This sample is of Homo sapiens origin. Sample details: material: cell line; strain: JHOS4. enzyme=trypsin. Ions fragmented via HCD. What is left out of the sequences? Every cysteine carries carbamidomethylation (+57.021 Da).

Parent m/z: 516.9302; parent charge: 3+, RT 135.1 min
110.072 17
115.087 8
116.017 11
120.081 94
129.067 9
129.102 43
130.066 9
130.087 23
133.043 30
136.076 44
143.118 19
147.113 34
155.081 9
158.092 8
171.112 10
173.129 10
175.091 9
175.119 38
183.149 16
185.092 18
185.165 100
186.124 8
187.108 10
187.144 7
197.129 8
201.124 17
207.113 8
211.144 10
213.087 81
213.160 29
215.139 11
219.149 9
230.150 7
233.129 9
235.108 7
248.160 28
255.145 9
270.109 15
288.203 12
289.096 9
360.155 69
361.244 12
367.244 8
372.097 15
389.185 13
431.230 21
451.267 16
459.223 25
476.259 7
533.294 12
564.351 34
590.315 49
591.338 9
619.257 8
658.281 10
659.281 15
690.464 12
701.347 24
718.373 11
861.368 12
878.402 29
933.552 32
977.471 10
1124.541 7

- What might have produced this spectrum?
  VIPDFVCQGGDITK
Confidence: near certain, 99%

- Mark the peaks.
  120.081 immonium F
129.102 y(1)-H2O
130.087 y(1)-NH3
133.043 immonium C(cam)
147.113 y(1)
185.165 a(2)
213.160 b(2)
230.150 y(2)-H2O
248.160 y(2)
360.155 internal PDF
361.244 y(3)
459.223 internal PDFV
533.294 y(5)
590.315 y(6)
619.257 internal PDFVC
701.347 y(7)-NH3
718.373 y(7)
878.402 y(8)
977.471 y(9)
1124.541 y(10)

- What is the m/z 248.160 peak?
  The ion y(2) accounts for m/z 248.160: the last 2 residues (TK), charge 1+.

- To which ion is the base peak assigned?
  The annotation at m/z 185.165 is a(2), which stands for the first 2 residues (VI), charge 1+, minus CO.

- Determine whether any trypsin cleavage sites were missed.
  Zero missed sites.

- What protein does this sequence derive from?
  E3 SUMO-protein ligase RanBP2 (RANBP2, P49792), residues 3116 to 3129.